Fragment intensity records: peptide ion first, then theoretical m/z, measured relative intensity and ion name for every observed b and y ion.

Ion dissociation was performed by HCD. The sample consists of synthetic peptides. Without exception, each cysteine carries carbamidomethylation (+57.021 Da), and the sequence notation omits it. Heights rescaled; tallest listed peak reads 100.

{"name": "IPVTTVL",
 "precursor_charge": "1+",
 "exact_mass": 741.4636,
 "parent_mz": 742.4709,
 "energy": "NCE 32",
 "masses": [211.144,231.170,310.213,411.260,433.266,512.308,611.376,629.387],
 "heights": [100,39,55,56,17,41,43,48],
 "ann": ["b2","y2","b3","b4","y4","b5","b6","y6"]}

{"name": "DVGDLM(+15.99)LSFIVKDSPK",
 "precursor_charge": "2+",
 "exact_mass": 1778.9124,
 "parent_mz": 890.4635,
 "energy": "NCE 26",
 "masses": [215.103,244.166,272.124,331.198,387.151,446.225,500.235,574.320,640.850,647.271,673.388,697.392,754.905,760.355,783.416,786.472,832.950,933.540,994.455,1020.572,1133.656,1280.692,1393.776,1449.729,1536.761,1565.824],
 "heights": [23,37,7,23,35,14,23,28,19,26,23,44,14,19,100,16,42,33,7,70,58,40,9,16,16,12],
 "ann": ["b2","y2","b3","y3","b4","y4","b5","y5","y11++","b6","y6","y12++","y13++","b7","y14++","y7","y15++","y8","b9","y9","y10","y11","y12","b13","b14","y14"]}

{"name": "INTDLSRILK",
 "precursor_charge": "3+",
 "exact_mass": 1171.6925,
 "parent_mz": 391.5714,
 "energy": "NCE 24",
 "masses": [147.113,228.134,260.197,365.253,373.281,400.717,422.766,473.290,530.311,616.414,729.498,800.426,844.525,913.510],
 "heights": [9,5,4,7,1,1,6,53,100,6,6,3,8,5],
 "ann": ["y1","b2","y2","y6++","y3","b7++","y7++","y8++","y9++","y5","y6","b7","y7","b8"]}

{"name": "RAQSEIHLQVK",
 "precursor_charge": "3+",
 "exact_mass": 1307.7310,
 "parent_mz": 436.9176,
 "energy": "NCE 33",
 "masses": [147.113,178.606,228.146,246.181,312.695,356.204,369.237,374.240,411.714,443.236,468.257,477.274,487.324,532.286,572.279,581.820,624.383,685.363,737.467,822.422,935.506,953.541],
 "heights": [29,2,7,17,35,13,8,12,100,23,29,9,34,35,97,3,25,64,3,11,4,1],
 "ann": ["y1","b3++","b2","y2","y5++","b3","y6++","y3","b7++","b4","b8++","y8++","y4","b9++","b5","b10++","y5","b6","y6","b7","b8","y8"]}

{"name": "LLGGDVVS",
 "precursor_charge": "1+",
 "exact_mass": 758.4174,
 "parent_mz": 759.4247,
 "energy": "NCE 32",
 "masses": [205.118,227.175,284.197,341.218,456.245,533.257,555.314,646.341,654.382],
 "heights": [13,66,10,8,100,3,90,3,17],
 "ann": ["y2","b2","b3","b4","b5","y6","b6","y7","b7"]}

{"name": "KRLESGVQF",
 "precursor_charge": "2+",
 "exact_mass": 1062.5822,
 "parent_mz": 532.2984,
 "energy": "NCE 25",
 "masses": [166.086,285.203,294.145,385.730,449.759,527.330,537.267,614.362,671.383,770.452,898.510,935.495],
 "heights": [11,1,20,12,100,7,1,2,5,47,12,1],
 "ann": ["y1","b2","y2","b7++","b8++","b4","y5","b5","b6","b7","b8","y8"]}

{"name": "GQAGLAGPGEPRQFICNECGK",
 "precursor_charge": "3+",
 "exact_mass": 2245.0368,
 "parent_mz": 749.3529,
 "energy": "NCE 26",
 "masses": [186.087,257.124,314.146,427.230,498.267,555.289,704.827,767.281,846.385,874.896,910.414,941.947,966.956,995.467,1030.986,1408.646],
 "heights": [20,10,2,7,5,3,17,1,38,99,100,2,15,48,48,2],
 "ann": ["b2","b3","b4","b5","b6","b7","y11++","y6","y14++","y15++","y16++","b18++","y17++","y18++","y19++","y11"]}

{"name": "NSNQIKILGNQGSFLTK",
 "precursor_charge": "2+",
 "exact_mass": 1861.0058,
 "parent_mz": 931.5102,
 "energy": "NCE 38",
 "masses": [147.113,202.082,248.160,316.125,361.245,444.184,508.313,557.268,605.831,652.366,780.425,798.447,911.531,951.489,1064.573,1177.658,1305.753],
 "heights": [44,71,61,61,28,100,20,35,8,25,25,28,14,42,33,17,21],
 "ann": ["y1","b2","y2","b3","y3","b4","y4","b5","b11++","y6","y7","b7","b8","y9","y10","y11","y12"]}

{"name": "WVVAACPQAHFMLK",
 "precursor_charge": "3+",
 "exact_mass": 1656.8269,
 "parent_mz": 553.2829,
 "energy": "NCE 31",
 "masses": [147.113,260.197,286.155,385.223,391.237,486.260,527.298,538.306,566.276,601.794,637.313,675.365,686.847,736.381,746.402,874.460,971.513,1131.544,1202.581,1273.618],
 "heights": [15,11,38,5,5,38,1,12,21,14,25,15,22,6,14,5,100,11,10,5],
 "ann": ["y1","y2","b2","b3","y3","y8++","b5","y4","y9++","y10++","y11++","y5","y12++","y13++","y6","y7","y8","y9","y10","y11"]}